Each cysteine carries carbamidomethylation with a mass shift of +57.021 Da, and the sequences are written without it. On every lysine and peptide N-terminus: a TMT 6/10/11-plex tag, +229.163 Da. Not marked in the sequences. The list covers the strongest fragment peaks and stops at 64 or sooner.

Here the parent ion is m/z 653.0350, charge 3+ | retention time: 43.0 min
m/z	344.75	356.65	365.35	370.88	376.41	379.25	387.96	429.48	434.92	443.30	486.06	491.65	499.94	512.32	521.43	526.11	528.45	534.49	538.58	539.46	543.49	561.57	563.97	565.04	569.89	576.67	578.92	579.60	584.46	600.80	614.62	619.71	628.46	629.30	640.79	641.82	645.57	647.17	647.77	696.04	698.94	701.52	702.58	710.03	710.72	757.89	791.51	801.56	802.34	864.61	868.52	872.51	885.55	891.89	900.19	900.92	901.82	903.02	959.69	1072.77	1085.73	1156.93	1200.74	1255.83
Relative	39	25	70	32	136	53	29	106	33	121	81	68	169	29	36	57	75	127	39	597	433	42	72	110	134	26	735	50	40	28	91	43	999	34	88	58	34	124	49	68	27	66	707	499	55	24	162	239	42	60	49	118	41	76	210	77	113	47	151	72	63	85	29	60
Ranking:
1. RNQEQLSAVYYK, probability 99%
Mods: only the fixed ones; Theoretical neutral mass: 1956.0835 Da; Precursor mass error: -0.1 ppm; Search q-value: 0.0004; Organism: Mus musculus; Precursor neutral mass: 1956.083 Da; Stretches of unproven order: R1-E4
Assignments:
- y1 +K, 376.41
- y2 +Y, 539.46
- y3 +Y, 702.58
- y4 +V, 801.56
- y5 +A, 872.51
- y6 +S, 959.69
- y7 +L, 1072.77
- y8 +Q, 1200.74
- b5, 885.55
- b5++, 443.30
- b6++ +L, 499.94
- b7 +S, 1085.73
- b7++, 543.49
- b8++ +A, 578.92
- b9 +V, 1255.83
- b10++ +Y, 710.03
- b11++ +Y, 791.51
- y2-H2O, 521.43
- b5-NH3, 868.52
- b7-H2O++, 534.49
- b8-H2O++, 569.89
- b3 or b9++, 628.46
- precursor-H2O+++, 647.17

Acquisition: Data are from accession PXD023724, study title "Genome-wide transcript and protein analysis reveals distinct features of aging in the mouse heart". Species sampled: Mus musculus. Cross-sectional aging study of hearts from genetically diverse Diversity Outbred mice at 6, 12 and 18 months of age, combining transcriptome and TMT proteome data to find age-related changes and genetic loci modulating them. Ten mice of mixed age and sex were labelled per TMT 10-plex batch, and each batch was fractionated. Conditions of this sample: strain: Diversity Outbred; material: heart; mixed in run: 10 mice of ages 6, 12 and 18 months, both sexes. Proteins were digested with trypsin. Setup: Orbitrap Fusion, CID. Expect fragment mass errors of up to 0.5 m/z.